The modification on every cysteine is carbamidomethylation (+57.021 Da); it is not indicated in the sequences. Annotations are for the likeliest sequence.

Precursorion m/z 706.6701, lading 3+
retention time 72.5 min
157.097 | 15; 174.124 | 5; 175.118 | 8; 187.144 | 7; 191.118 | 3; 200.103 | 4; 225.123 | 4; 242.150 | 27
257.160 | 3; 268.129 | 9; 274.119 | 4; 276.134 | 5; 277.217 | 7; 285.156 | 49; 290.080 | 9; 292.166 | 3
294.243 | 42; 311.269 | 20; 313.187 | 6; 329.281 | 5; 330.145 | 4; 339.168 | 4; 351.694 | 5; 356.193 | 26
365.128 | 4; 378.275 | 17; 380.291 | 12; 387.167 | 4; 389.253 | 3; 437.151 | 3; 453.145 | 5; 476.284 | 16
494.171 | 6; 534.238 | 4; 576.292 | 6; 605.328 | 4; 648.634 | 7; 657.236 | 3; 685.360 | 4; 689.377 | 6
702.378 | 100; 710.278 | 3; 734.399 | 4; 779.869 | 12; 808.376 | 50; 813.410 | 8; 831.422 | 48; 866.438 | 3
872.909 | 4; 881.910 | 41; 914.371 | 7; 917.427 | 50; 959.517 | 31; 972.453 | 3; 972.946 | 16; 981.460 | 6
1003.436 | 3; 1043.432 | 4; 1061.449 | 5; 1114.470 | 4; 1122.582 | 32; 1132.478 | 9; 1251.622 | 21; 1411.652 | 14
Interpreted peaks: b(1) at 157.097, y(1) at 175.118, int. QA at 200.103, a(2) at 257.160, b(2)-NH3 at 268.129, int. AFG at 276.134, b(2) at 285.156, int. CE at 290.080, int. YK at 292.166, b(3)-NH3 at 339.168, y(6)++ at 351.694, b(3) at 356.193, int. GFC at 365.128, y(3) at 389.253, int. FCE at 437.151, int. CEY at 453.145, y(4) at 476.284, int. GFCE at 494.171, y(5) at 605.328, y(6)-NH3 at 685.360, y(6) at 702.378, y(12)++ at 779.869, y(13)++ at 808.376, y(7)-H2O at 813.410, y(7) at 831.422, y(14)-H2O++ at 872.909, y(14)++ at 881.910, y(15)++ at 917.427, y(8) at 959.517, b(16)++ at 972.453, y(16)-NH3++ at 972.946, y(16)++ at 981.460, y(9) at 1122.582, y(10) at 1251.622, y(11) at 1411.652
Possible sequences:
- (carb)-LQAFGFCEYKEPESTLR 99%
Modified residues: carbamylation on the N-terminus
Explained intensity: 73%
Backbone bonds with an ion: 15 of 16
Protein match: RNA-binding protein 25 (RBM25, P49756)
Position in protein: 126-142
Species: Homo sapiens
Neutral mass: 2116.988 Da
Residues whose order the peaks leave open: T15-L16

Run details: Sample: Homo sapiens. The sample: strain: U2OS; treatment: hydroxyurea; time: 2 h; extract: His10-SUMO-2 conjugate purification (denaturing). Enzyme used for proteolysis: trypsin. Dissociation method: HCD.